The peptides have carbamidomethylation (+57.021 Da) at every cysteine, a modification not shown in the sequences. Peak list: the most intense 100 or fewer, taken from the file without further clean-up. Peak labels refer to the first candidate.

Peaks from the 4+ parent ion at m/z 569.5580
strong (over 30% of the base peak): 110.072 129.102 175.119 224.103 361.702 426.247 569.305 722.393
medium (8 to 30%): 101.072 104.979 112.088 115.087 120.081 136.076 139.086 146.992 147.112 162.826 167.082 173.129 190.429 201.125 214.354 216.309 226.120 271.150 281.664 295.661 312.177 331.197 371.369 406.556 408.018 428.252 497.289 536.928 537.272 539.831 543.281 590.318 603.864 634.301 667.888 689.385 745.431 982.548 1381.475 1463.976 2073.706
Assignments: -
Candidates: unassigned

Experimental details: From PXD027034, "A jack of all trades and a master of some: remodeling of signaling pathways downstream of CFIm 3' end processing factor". Sampled organism(s): Homo sapiens. Conditions of this sample: material: cultured cells (cell line). The data come from Q Exactive HF.